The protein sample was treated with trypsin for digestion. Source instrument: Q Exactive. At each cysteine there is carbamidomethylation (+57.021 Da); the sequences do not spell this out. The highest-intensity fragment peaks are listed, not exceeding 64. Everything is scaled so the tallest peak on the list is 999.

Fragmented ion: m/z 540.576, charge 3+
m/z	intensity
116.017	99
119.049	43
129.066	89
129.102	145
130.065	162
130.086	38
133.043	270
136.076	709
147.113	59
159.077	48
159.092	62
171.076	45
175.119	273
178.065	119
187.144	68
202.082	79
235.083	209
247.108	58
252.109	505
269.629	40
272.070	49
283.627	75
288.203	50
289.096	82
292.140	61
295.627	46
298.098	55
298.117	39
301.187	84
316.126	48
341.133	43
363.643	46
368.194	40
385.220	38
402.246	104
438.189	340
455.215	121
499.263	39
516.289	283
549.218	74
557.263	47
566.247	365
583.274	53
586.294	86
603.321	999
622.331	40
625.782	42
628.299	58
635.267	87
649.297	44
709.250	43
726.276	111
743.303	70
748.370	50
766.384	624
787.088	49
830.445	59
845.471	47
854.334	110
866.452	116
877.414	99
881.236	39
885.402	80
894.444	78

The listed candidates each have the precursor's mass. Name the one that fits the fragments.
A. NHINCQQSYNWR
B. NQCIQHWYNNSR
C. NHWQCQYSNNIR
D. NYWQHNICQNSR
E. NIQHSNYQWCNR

NHWQCQYSNNIR (C). Matched b and y ion counts: 2 for A, 1 for B, 14 for C, 1 for D and 2 for E.

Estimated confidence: 99%
Peak labels: y1 175.12, y2 288.20, y3 402.25, y4 516.29, y5 603.32, y6 766.38, y7 894.44, b2 252.11, b3 438.19, b4 566.25, b4^2 283.63, b5 726.28, b5^2 363.64, b6 854.33, y3-17 385.22, y4-17 499.26, y5-17 586.29, y6-18 748.37, y7-17 877.41, b2-17 235.08, b4-17 549.22, b5-17 709.25, int SN 202.08, int QC 289.10, int SNN-18 298.12, int SNN 316.13, immonium C(cam) 133.04, immonium Y 136.08, immonium W 159.09